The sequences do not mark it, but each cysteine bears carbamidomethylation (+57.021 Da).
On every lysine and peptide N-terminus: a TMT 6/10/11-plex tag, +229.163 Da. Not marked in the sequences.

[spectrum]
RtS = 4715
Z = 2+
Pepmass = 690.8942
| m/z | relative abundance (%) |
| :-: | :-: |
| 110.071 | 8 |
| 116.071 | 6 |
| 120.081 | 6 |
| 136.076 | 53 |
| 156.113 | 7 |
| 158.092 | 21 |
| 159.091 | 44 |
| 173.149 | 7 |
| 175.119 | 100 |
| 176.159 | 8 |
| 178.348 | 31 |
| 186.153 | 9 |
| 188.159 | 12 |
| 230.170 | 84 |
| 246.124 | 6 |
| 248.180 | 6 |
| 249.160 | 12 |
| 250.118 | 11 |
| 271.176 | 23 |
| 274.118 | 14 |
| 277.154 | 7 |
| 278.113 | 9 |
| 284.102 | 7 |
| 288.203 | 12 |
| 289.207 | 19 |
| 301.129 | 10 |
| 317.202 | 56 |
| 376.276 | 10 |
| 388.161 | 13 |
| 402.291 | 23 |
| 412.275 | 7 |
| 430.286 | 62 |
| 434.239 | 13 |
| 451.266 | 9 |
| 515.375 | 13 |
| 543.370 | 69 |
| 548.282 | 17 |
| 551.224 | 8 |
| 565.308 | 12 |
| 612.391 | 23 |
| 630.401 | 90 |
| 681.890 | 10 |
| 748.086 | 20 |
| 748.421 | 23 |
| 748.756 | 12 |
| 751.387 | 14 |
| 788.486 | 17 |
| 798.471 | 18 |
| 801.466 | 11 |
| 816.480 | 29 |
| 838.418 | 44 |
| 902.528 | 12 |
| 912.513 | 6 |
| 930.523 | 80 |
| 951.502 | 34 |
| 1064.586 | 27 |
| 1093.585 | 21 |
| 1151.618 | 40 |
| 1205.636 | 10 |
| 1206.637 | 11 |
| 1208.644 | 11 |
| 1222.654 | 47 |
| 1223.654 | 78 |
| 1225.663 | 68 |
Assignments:
136.08: Y immonium
158.09: y1-NH3
159.09: W immonium
175.12: y1
230.17: whole tag
246.12: internal SW-CO
249.16: internal YL-CO
250.12: internal NY-CO
271.18: y2-NH3
274.12: internal SW
277.15: internal YL
278.11: internal NY
288.20: y2
289.21: a1
301.13: internal WN
317.20: b1
388.16: internal SWN
402.29: a2
412.28: b2-H2O
430.29: b2
434.24: y3-NH3
451.27: y3
515.38: a3
543.37: b3
548.28: y4-NH3
551.22: internal SWNY
565.31: y4
612.39: b4-H2O
630.40: b4
681.89: precursor-H2O++
751.39: y5
788.49: a5
798.47: b5-H2O
816.48: b5
838.42: y6
902.53: a6
912.51: b6-H2O
930.52: b6
951.50: y7
1064.59: y8
1093.59: b7
Suggested sequence: SLISWNYLR (99%)
PTMs: only the fixed ones; Calculated mass: 1379.7764 Da; Matched intensity: 72%

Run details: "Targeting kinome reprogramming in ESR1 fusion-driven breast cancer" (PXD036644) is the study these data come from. Species listed for the study: Homo sapiens and Mus musculus. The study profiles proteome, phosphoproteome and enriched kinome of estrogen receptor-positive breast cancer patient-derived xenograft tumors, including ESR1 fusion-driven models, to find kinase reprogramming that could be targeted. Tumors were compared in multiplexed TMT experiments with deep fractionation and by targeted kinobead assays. The peptides result from digestion with trypsin. Instrument = LTQ Orbitrap; fragmentation = HCD.